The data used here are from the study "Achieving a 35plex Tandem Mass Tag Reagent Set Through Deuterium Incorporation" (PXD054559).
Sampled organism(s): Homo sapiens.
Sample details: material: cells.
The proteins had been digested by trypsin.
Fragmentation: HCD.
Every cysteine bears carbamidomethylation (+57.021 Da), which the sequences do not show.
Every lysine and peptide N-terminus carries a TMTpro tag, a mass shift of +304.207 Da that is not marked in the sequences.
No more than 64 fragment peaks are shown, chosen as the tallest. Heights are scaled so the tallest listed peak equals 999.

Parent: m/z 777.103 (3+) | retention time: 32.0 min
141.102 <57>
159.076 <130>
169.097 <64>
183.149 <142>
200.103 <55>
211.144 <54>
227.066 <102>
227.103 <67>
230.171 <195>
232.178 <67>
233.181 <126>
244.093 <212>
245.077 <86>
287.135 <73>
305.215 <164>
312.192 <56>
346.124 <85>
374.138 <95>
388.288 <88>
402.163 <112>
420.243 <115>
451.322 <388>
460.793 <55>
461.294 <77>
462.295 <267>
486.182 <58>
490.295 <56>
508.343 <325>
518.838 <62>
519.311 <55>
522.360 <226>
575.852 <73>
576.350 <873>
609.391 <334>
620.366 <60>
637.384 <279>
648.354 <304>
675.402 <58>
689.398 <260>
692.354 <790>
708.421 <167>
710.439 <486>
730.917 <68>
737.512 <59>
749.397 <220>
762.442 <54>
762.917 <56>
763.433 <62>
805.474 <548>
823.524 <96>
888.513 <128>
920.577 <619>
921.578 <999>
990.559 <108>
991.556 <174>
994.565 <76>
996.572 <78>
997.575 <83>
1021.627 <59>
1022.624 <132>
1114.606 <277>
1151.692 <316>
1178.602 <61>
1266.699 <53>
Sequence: KADLDPEM(+15.99)PAEGK
Reliability: 99%
Modifications: oxidation on M8
Chemical formula: C83[13C]21H172N18[15N]6O32S
Share of listed intensity explained: 37%
Cleavages seen: 10 of 12
Protein: Protein FAM83D (FAM83D, Q9H4H8)
Taxon: Homo sapiens
Neutral mass: 2328.287 Da
Fragment ions: 305.22 intact tag; 374.14 int PEM(+15.99); 451.32 y1; 462.30 b3 2+; 508.34 y2; 518.84 b4 2+; 576.35 b5 2+; 637.38 y3; 689.40 b7 2+; 708.42 y4; 737.51 b1; 762.92 b8 2+; 805.47 y5; 888.51 y6-CH4SO; 1114.61 y8-CH4SO; 1151.69 b5; 1178.60 y8